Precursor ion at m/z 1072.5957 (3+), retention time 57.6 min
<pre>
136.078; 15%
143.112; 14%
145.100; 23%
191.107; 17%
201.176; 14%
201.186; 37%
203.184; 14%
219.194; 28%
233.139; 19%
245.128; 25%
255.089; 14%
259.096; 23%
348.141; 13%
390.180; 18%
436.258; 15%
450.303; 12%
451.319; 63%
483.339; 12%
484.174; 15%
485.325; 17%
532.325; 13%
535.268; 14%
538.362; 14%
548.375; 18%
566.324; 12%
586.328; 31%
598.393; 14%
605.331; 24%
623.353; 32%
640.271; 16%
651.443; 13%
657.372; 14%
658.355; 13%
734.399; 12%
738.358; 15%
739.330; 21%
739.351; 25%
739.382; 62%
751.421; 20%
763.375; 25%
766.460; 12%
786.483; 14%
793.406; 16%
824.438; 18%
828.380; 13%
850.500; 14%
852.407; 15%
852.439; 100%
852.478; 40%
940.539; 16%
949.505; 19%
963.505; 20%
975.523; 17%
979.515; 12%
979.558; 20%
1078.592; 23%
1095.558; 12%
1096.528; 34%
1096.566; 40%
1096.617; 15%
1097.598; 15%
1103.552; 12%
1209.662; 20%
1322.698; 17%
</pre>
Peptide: (itraq8)-MSTDIPFILDALQSSDVVEVQGDK(itraq8) (prob. 0.90)
Explained intensity: 28% | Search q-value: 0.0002 | Residues the ladder does not order: S2-D4, L9-V17, V18-E19, Q21-D23
Annotated peaks:
<pre>
136.078; 15% [unassigned]
143.112; 14% [unassigned]
145.100; 23% [unassigned]
191.107; 17% [unassigned]
201.176; 14% [unassigned]
201.186; 37% [unassigned]
203.184; 14% [unassigned]
219.194; 28% [unassigned]
233.139; 19% [unassigned]
245.128; 25% [unassigned]
255.089; 14% [unassigned]
259.096; 23% [unassigned]
348.141; 13% [unassigned]
390.180; 18% [unassigned]
436.258; 15% [b(1)]
450.303; 12% [unassigned]
451.319; 63% [y(1)]
483.339; 12% [unassigned]
484.174; 15% [unassigned]
485.325; 17% [unassigned]
532.325; 13% [unassigned]
535.268; 14% [unassigned]
538.362; 14% [unassigned]
548.375; 18% [unassigned]
566.324; 12% [unassigned]
586.328; 31% [PFILD internal]
598.393; 14% [unassigned]
605.331; 24% [unassigned]
623.353; 32% [unassigned]
640.271; 16% [unassigned]
651.443; 13% [unassigned]
657.372; 14% [unassigned]
658.355; 13% [unassigned]
734.399; 12% [y(4)-17]
738.358; 15% [unassigned]
739.330; 21% [unassigned]
739.351; 25% [b(4)]
739.382; 62% [unassigned]
751.421; 20% [y(4)]
763.375; 25% [unassigned]
766.460; 12% [unassigned]
786.483; 14% [unassigned]
793.406; 16% [unassigned]
824.438; 18% [unassigned]
828.380; 13% [unassigned]
850.500; 14% [y(5)]
852.407; 15% [unassigned]
852.439; 100% [b(5)]
852.478; 40% [unassigned]
940.539; 16% [unassigned]
949.505; 19% [b(6)]
963.505; 20% [unassigned]
975.523; 17% [unassigned]
979.515; 12% [unassigned]
979.558; 20% [unassigned]
1078.592; 23% [y(7)]
1095.558; 12% [unassigned]
1096.528; 34% [unassigned]
1096.566; 40% [b(7)]
1096.617; 15% [unassigned]
1097.598; 15% [unassigned]
1103.552; 12% [unassigned]
1209.662; 20% [b(8)]
1322.698; 17% [unassigned]
</pre>

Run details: Organism of origin: Arachis hypogaea. Recorded for this sample: run type: fraction series; material: shell; extract: high-pH reversed-phase peptide fraction; itraq channels: mixed treatment conditions. The proteins underwent trypsin digestion. The instrument used was TripleTOF 5600.